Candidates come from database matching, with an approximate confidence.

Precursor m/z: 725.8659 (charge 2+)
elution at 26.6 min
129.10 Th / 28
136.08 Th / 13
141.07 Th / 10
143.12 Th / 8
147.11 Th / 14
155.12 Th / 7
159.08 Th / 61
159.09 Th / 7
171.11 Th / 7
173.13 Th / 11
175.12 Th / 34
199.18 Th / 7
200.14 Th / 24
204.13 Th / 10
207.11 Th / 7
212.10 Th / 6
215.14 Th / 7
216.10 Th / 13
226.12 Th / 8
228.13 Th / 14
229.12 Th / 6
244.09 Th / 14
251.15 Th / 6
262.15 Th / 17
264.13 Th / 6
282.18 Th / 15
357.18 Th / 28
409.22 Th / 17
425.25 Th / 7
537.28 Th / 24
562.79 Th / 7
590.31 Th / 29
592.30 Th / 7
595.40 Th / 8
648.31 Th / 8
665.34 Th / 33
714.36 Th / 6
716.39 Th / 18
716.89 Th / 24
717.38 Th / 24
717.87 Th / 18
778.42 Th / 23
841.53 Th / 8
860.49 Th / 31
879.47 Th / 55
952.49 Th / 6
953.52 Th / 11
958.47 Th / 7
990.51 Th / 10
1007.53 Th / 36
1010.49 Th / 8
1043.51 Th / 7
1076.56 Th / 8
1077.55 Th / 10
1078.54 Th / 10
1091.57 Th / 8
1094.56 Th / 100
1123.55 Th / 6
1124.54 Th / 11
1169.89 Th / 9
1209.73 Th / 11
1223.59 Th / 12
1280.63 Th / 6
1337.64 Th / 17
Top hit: (cam)-LGESQTLQQFSR
Confidence: likely
Next best: LGE(cam)SQTLQQFSR, unlikely
These differ only in where the modification sits.
Taxon: Homo sapiens
Measured neutral mass: 1449.717 Da
Fragment assignments for the first candidate: a_1 = 143.12; b_1 = 171.11; y_1 = 175.12; a_2 = 200.14; int TL = 215.14; int SQ = 216.10; b_2 = 228.13; y_2 = 262.15; b_3 = 357.18; y_3 = 409.22; y_4 = 537.28; y_5-NH3 = 648.31; y_5 = 665.34; y_6 = 778.42; y_7 = 879.47; y_8-NH3 = 990.51; y_8 = 1007.53; y_9-H2O = 1076.56; y_9-NH3 = 1077.55; y_9 = 1094.56; y_10 = 1223.59; y_11 = 1280.63

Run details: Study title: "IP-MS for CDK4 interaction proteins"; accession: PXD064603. The sample originates from Homo sapiens. Recorded for this sample: strain: HEK-293T; material: cells; genotype: Flag empty vector; treatment: anti-Flag immunoprecipitation; time: 48 h after transfection; extract: Flag M2-agarose pull-down, SDS-PAGE. Enzymatic digestion was performed using trypsin. Spectra were recorded on Orbitrap Fusion Lumos using HCD fragmentation.